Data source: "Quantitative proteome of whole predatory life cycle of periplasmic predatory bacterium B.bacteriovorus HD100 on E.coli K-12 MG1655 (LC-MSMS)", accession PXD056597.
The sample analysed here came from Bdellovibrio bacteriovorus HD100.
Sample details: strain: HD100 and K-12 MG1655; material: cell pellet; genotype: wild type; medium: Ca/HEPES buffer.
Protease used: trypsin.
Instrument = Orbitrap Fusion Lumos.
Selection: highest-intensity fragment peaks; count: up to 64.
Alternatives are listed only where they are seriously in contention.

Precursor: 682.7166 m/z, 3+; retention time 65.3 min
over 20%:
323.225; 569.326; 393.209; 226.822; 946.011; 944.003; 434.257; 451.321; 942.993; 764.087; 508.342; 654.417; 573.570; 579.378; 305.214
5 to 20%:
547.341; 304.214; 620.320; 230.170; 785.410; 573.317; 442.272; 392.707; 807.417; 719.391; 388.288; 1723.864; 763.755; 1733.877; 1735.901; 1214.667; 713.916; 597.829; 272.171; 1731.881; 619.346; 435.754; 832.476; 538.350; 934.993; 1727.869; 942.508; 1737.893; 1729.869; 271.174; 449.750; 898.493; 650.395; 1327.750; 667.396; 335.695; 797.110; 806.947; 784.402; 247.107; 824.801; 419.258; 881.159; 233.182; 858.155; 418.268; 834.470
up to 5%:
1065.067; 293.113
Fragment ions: y1 +K[TMTpro] 451.32, y2^2+ +R 304.21, y4^2+ +ID 418.27, y7 +SYE 1214.67, y8 +L 1327.75, y9^2+ +V 713.92, y11^2+ +AD 806.95, b1 +[TMTpro]-E 434.26, b3 +AD 620.32, b4 +V 719.39, b5 +L 832.48, whole tag 305.21
Possible identities:
  [TMTpro]-EADVLSYEIDRK[TMTpro]	99%
Elemental formula: C78[13C]14H150N18[15N]4O29
Monoisotopic mass: 2045.1290 Da
Backbone bonds with an ion: 7 of 11
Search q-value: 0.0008
Protein's organism: Bdellovibrio bacteriovorus
Order taken from the database: A2-D3, S6-E8, I9-D10